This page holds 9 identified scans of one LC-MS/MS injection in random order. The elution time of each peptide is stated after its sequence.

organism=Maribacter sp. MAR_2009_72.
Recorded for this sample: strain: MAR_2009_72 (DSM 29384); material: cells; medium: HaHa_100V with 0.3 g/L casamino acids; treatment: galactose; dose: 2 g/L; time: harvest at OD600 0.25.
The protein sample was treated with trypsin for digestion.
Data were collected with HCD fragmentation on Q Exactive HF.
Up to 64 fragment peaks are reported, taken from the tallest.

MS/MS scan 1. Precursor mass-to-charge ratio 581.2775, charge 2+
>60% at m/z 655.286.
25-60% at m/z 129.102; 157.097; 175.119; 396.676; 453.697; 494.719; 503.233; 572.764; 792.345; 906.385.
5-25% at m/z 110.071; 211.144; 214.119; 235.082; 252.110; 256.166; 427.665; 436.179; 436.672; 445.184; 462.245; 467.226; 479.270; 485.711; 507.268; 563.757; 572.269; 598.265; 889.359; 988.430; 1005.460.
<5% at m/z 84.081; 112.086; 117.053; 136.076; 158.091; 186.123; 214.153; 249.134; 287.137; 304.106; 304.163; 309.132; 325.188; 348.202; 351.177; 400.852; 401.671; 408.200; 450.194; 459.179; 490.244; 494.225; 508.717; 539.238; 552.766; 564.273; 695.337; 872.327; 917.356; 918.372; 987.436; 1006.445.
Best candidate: GVVNHGMYER
Confidence: firm
Runners-up: none in contention
Identified fragments: 110.071 -> imm(H); 112.086 -> imm(R-NH3); 129.102 -> a2; 136.076 -> imm(Y); 157.097 -> b2; 158.091 -> y1-NH3; 175.119 -> y1; 186.123 -> VN-CO internal; 214.119 -> VN internal; 252.110 -> NH internal; 256.166 -> b3; 287.137 -> y2-NH3; 304.163 -> y2; 309.132 -> NHG internal; 351.177 -> VNH internal; 396.676 -> y6^2; 408.200 -> VNHG internal; 445.184 -> y7-NH3^2; 450.194 -> y3-NH3; 453.697 -> y7^2; 467.226 -> y3; 479.270 -> a5; 485.711 -> b9-NH3^2; 490.244 -> b5-NH3; 494.225 -> b9^2; 494.719 -> y8-NH3^2; 503.233 -> y8^2; 507.268 -> b5; 552.766 -> y9^2; 572.269 -> precursor-H2O^2; 572.764 -> precursor-NH3^2; 598.265 -> y4; 655.286 -> y5; 695.337 -> b7; 792.345 -> y6; 889.359 -> y7-NH3; 906.385 -> y7; 987.436 -> b9; 988.430 -> y8-NH3; 1005.460 -> y8
tR = 19.3 min

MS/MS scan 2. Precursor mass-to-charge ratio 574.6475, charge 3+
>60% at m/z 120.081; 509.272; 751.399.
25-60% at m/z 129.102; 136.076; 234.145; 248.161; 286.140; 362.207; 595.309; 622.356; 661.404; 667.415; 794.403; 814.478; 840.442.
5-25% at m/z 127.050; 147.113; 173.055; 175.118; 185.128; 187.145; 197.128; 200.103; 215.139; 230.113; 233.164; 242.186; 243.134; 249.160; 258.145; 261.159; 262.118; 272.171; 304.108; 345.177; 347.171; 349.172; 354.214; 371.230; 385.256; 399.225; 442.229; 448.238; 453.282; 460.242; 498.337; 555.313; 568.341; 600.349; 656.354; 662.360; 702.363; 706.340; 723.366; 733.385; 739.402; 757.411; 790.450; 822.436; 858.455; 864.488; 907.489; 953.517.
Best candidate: GDIIKETTLEIFNTK
Confidence: firm
Runners-up: none in contention
Identified fragments: 120.081 -> imm(F); 129.102 -> y1-H2O; 147.113 -> y1; 173.055 -> b2; 233.164 -> IF-CO internal; 242.186 -> IK internal; 243.134 -> LE internal; 248.161 -> y2; 258.145 -> a3; 261.159 -> IF internal; 262.118 -> FN internal; 286.140 -> b3; 345.177 -> y3-NH3; 362.207 -> y3; 371.230 -> a4; 399.225 -> b4; 460.242 -> KETT internal; 509.272 -> y4; 622.356 -> y5; 656.354 -> b6; 662.360 -> y11^2; 733.385 -> y6-H2O; 739.402 -> b7-H2O; 751.399 -> y6; 757.411 -> b7; 840.442 -> b8-H2O; 858.455 -> b8; 864.488 -> y7
Probably mixed in: TIKGPAVFLAQFVDSK (3+), giving 215.139 -> b2; 234.145 -> y2; 349.172 -> y3; 448.238 -> y4; 595.309 -> y5; 667.415 -> b7; 723.366 -> y6; 794.403 -> y7; 814.478 -> b8; 907.489 -> y8
tR = 66.4 min

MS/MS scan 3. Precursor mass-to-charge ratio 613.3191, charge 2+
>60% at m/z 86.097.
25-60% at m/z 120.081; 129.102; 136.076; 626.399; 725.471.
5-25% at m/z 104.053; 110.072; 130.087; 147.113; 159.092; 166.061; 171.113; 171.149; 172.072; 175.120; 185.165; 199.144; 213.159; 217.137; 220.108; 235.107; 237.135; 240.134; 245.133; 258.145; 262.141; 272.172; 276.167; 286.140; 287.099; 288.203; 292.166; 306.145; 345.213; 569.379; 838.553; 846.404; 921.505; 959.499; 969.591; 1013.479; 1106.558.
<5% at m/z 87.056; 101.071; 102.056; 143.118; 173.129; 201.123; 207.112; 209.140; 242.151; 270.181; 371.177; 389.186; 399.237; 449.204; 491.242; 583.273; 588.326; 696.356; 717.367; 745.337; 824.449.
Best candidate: LVWMLSAYKD
Confidence: firm
Runners-up: none in contention
Identified fragments: 86.097 -> imm(L/I); 104.053 -> imm(M); 136.076 -> imm(Y); 159.092 -> imm(W); 185.165 -> a2; 213.159 -> b2; 262.141 -> y2; 399.237 -> b3; 583.273 -> y5; 696.356 -> y6; 1013.479 -> y8
Probably mixed in: GSIMLVGPLLAR (2+), giving 175.120 -> y1; 258.145 -> b3; 389.186 -> b4; 569.379 -> y5; 626.399 -> y6; 725.471 -> y7; 838.553 -> y8; 969.591 -> y9
tR = 65.1 min

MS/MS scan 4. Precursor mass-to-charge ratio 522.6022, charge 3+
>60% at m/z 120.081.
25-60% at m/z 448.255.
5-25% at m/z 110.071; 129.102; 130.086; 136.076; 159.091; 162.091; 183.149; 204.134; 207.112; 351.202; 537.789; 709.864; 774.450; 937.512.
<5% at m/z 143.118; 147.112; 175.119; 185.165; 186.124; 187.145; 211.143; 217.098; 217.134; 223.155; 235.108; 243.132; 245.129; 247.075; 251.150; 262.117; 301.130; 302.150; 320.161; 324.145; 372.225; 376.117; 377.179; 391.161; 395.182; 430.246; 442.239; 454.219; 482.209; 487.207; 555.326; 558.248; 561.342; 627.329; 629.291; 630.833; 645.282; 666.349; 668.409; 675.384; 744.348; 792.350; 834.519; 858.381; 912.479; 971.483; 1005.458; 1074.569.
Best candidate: FSAWHYVNIPFGK
Confidence: firm
Runners-up: none in contention
Identified fragments: 110.071 -> imm(H); 120.081 -> imm(F); 129.102 -> y1-H2O; 130.086 -> y1-NH3; 136.076 -> imm(Y); 147.112 -> y1; 159.091 -> imm(W); 183.149 -> IP-CO internal; 186.124 -> y2-H2O; 204.134 -> y2; 207.112 -> a2; 211.143 -> IP internal; 217.098 -> b2-H2O; 217.134 -> PF-CO internal; 235.108 -> b2; 245.129 -> PF internal; 301.130 -> HY internal; 302.150 -> PFG internal; 324.145 -> WH internal; 351.202 -> y3; 377.179 -> YVN internal; 395.182 -> AWH internal; 430.246 -> y4-H2O; 448.255 -> y4; 487.207 -> WHY internal; 537.789 -> y9^2; 558.248 -> AWHY internal; 561.342 -> y5; 630.833 -> y10^2; 666.349 -> y11^2; 675.384 -> y6; 709.864 -> y12^2; 774.450 -> y7; 792.350 -> b6; 937.512 -> y8; 1005.458 -> b8; 1074.569 -> y9
tR = 59.9 min

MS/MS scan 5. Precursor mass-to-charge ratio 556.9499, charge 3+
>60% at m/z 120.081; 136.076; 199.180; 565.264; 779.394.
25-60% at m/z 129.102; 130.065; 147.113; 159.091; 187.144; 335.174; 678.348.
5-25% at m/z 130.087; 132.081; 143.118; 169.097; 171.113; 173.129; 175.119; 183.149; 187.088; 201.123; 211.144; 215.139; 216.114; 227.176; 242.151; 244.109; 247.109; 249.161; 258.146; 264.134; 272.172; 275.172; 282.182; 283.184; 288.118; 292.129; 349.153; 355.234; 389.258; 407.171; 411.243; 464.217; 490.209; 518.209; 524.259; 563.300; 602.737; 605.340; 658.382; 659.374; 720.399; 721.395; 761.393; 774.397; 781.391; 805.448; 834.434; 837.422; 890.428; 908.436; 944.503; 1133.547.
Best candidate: LIQYGWETITEGMK
Confidence: firm
Runners-up: none in contention
Identified fragments: 129.102 -> y1-H2O; 130.087 -> y1-NH3; 136.076 -> imm(Y); 147.113 -> y1; 159.091 -> imm(W); 187.144 -> TI-CO internal; 199.180 -> a2; 215.139 -> TI internal; 216.114 -> GW-CO internal; 227.176 -> b2; 242.151 -> IQ internal; 244.109 -> GW internal; 264.134 -> QY-CO internal; 288.118 -> TEG internal; 292.129 -> QY internal; 335.174 -> y3; 349.153 -> QYG internal; 355.234 -> b3; 407.171 -> YGW internal; 464.217 -> y4; 565.264 -> y5; 678.348 -> y6; 761.393 -> b6; 779.394 -> y7; 890.428 -> b7; 908.436 -> y8
tR = 65.6 min

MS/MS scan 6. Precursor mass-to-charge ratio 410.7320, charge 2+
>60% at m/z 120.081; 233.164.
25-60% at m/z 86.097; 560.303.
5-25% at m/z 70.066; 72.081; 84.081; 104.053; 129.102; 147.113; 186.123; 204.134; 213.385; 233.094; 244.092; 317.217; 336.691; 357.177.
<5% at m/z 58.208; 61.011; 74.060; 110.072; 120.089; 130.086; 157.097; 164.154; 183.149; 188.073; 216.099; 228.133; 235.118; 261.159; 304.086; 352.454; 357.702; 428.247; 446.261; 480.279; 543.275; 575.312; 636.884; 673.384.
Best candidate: FINEIGK
Confidence: firm
Runners-up: none in contention
Identified fragments: 84.081 -> imm(K-NH3); 86.097 -> imm(L/I); 120.081 -> imm(F); 129.102 -> y1-H2O; 130.086 -> y1-NH3; 147.113 -> y1; 186.123 -> y2-H2O; 204.134 -> y2; 216.099 -> NE-CO internal; 228.133 -> IN internal; 233.164 -> a2; 244.092 -> NE internal; 261.159 -> b2; 317.217 -> y3; 357.177 -> INE internal; 428.247 -> y4-H2O; 446.261 -> y4; 543.275 -> y5-NH3; 560.303 -> y5; 673.384 -> y6
tR = 31.3 min

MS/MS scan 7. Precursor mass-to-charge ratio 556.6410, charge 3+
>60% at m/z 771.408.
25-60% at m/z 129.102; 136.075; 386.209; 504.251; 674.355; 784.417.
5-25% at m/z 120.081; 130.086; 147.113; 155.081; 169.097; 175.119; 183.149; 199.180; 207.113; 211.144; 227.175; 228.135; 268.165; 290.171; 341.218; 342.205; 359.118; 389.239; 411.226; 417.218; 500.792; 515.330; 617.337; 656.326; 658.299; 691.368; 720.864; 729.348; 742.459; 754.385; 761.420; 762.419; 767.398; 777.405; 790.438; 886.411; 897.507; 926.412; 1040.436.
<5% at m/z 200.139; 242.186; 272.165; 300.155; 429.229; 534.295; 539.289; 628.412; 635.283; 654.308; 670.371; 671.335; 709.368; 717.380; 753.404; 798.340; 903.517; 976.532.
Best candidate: IKALDENLPGLSNQR
Confidence: firm
Runners-up: none in contention
Identified fragments: 155.081 -> PG internal; 175.119 -> y1; 183.149 -> LP-CO internal; 200.139 -> KA internal; 211.144 -> LP internal; 228.135 -> NL internal; 242.186 -> b2; 268.165 -> LPG internal; 300.155 -> ALD internal; 359.118 -> DEN internal; 386.209 -> y7^2; 417.218 -> y3; 504.251 -> y4; 617.337 -> y5; 670.371 -> b6; 674.355 -> y6; 753.404 -> y7-H2O; 754.385 -> y7-NH3; 767.398 -> b7-NH3; 771.408 -> y7; 784.417 -> b7; 897.507 -> b8; 976.532 -> b9-H2O
Probably mixed in: AYDREYQNINILR (3+), giving 515.330 -> y4; 628.412 -> y5; 742.459 -> y6; 798.340 -> b6; 1040.436 -> b8
tR = 44.5 min

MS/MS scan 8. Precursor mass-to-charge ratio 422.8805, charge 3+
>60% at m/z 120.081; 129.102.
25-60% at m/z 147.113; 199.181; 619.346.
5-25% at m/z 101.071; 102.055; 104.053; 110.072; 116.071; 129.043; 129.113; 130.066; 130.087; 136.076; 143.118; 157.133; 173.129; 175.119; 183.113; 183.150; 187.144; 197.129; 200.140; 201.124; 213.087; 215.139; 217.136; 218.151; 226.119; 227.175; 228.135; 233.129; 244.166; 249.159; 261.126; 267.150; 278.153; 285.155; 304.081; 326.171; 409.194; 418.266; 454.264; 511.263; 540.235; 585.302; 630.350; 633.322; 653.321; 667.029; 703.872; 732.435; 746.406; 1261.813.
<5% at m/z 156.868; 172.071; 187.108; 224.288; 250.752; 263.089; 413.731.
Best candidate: INGVTELMMMK
Confidence: firm
Runners-up: none in contention
Identified fragments: 102.055 -> imm(E); 104.053 -> imm(M); 129.102 -> y1-H2O; 130.087 -> y1-NH3; 147.113 -> y1; 200.140 -> a2; 228.135 -> b2; 261.126 -> y2-NH3; 278.153 -> y2; 285.155 -> b3; 409.194 -> y3; 540.235 -> y4; 653.321 -> y5
tR = 58.1 min

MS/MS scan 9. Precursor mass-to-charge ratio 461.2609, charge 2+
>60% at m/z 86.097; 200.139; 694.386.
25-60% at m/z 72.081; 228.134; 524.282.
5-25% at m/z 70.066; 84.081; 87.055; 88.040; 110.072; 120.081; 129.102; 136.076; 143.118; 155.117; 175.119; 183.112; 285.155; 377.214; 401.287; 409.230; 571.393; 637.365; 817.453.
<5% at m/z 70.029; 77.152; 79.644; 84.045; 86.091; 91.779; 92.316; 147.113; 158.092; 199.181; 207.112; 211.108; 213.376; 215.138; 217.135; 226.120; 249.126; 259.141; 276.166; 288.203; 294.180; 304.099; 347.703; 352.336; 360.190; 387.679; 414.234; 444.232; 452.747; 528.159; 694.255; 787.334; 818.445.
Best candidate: NLGIFTTR
Confidence: firm
Runners-up: none in contention
Identified fragments: 86.097 -> imm(L/I); 87.055 -> a1; 120.081 -> imm(F); 158.092 -> y1-NH3; 175.119 -> y1; 200.139 -> a2; 211.108 -> b2-NH3; 228.134 -> b2; 259.141 -> y2-NH3; 276.166 -> y2; 285.155 -> b3; 360.190 -> y3-NH3; 377.214 -> y3; 452.747 -> precursor-NH3^2; 524.282 -> y4; 637.365 -> y5; 694.386 -> y6
tR = 46.7 min